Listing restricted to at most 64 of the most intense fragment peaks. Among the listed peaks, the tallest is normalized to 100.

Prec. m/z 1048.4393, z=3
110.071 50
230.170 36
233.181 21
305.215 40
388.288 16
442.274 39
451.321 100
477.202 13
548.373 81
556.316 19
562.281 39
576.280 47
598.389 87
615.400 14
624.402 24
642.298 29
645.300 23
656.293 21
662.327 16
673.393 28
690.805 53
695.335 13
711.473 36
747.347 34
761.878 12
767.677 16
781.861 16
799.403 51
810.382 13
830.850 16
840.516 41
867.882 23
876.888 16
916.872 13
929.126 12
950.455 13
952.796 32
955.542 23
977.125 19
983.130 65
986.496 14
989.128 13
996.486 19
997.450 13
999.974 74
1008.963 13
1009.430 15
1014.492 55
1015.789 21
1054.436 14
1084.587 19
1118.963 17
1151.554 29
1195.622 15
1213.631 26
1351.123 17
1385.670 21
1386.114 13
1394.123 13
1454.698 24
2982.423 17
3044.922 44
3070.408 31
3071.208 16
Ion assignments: y1 +K(+304.21) 451.321, y2 +F 598.389, y3 +L 711.473, y4 +E 840.516, y5 +D 955.542, y6 +E 1084.587, y7 +E 1213.631, y9 +GD 1385.670, b1 +(+304.21)-H 442.274, b2 +N 556.316, b4 +QD 799.403, b6 +SQ 1014.492, b7 +H 1151.554, b7++ 576.280, b8++ +C(+57.02) 656.293, y7-H2O 1195.622, y10-H3PO4 1454.698, b6-H2O 996.486, b9-H3PO4++ 690.805, b10-H3PO4++ 747.347, b11-H3PO4++ 830.850, a6 986.496, p-H3PO4+++ 1015.789, Imm-H 110.071, intact tag 305.215
Likeliest peptide: (+304.21)-HNQDSQHC(+57.02)S(+79.97)LS(+79.97)GDEEDELFK(+304.21)
Posterior probability: 90%
Close rivals: -
Elemental formula: C112[13C]14H195N31[15N]4O52P2S; Monoisotopic mass: 3142.3237 Da; Precursor error: -8.8 ppm; Explained intensity: 50%; Bonds covered: 14 of 19; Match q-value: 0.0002; Species: Mus musculus; Observed mass: 3142.296 Da; Order not fixed by the main ion series: Q3-D4, S5-Q6, S9-S11, G12-D13

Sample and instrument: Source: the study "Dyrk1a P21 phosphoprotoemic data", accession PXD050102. Species sampled: Mus musculus. Experimental condition: material: whole brain; time: postnatal day 21; extract: phosphopeptide immunoaffinity enrichment. Protease: trypsin. MS/MS on Orbitrap Fusion, fragmentation by HCD.